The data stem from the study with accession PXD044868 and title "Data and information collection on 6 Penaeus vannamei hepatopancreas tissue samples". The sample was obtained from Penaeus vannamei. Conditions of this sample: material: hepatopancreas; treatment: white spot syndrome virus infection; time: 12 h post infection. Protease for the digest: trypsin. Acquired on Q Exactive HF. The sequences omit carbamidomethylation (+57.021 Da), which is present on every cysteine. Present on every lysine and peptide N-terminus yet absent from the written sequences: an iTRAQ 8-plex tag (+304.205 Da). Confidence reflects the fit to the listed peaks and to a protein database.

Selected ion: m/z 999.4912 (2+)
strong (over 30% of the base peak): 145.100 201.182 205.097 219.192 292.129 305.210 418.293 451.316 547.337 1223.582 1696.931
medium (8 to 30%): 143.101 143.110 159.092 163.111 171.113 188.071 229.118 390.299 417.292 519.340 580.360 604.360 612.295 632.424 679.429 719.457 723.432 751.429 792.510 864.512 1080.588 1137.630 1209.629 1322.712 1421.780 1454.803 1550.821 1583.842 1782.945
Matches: {"LTLSGCDGDLAAVESW": 0.90}
Mods: only the fixed ones; Elemental formula: C79[13C]7H136N21[15N]O30S; Error: -2.0 ppm; Bonds covered: 7 of 15; Protein: Putative RB13-6 antigen (C7M84_005988, A0A423TG70); Protein positions: 429-444; Species: Penaeus vannamei; Cleavage: one end was not made by the enzyme
Ions assigned: 205.10 -> y1 +W | 292.13 -> y2 +S | 418.29 -> b1 +L | 519.34 -> b2 +T | 632.42 -> b3 +L | 719.46 -> b4 +S | 1223.58 -> b9 | 390.30 -> a1 | 159.09 -> Imm-W | 305.21 -> tag ion